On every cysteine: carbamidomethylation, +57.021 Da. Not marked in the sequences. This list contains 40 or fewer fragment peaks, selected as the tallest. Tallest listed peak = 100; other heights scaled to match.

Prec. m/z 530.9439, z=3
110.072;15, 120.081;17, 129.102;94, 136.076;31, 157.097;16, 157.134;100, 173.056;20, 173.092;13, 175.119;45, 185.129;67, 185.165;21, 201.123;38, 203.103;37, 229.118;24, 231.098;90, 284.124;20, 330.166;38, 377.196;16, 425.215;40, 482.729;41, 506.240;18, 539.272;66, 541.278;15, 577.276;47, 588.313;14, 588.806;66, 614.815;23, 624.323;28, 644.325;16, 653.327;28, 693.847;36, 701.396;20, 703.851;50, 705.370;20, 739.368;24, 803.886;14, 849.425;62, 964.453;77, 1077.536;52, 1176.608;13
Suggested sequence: LATEVLDGSKAEMAR
Assignment confidence: 99%
Lower-ranked matches: nothing close
PTMs: none
Formula: C66H115N19O24S
Monoisotopic mass: 1589.8083 Da
Mass error: +1.0 ppm
Matched intensity: 75%
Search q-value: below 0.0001
Source protein: Membrane protein (Partial) putative signaling pathway G-protein coupled receptor protein (FRAAL0521, Q0RTA5)
Organism: Frankia alni
Residues whose order the peaks leave open: G8-S9, M13-A14
Interpreted peaks:
157.134,a2
231.098,int. TE
964.453,y9
185.129,b2
539.272,y10(2+)
588.806,y11(2+)
849.425,y8
1077.536,y10
703.851,y13(2+)
577.276,y5
175.119,y1
482.729,y9(2+)
425.215,y8(2+)
330.166,int. TEV
201.123,int. EV-CO
203.103,int. TE-CO
653.327,y12(2+)
739.368,y14(2+)
229.118,int. EV
173.056,int. DG
705.370,y6
506.240,y4
377.196,y3
644.325,y12-H2O(2+)
1176.608,y11
173.092,int. AT

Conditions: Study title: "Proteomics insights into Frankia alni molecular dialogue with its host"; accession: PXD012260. The sample was prepared from Frankia alni ACN14a. Proteomic profiling of the nitrogen-fixing actinobacterium Frankia alni ACN14a to define proteins involved in its molecular dialogue with its actinorhizal plant host. Conditions of this sample: strain: ACN14a. Enzyme used for proteolysis: trypsin. The experiment used Q Exactive as its mass spectrometer.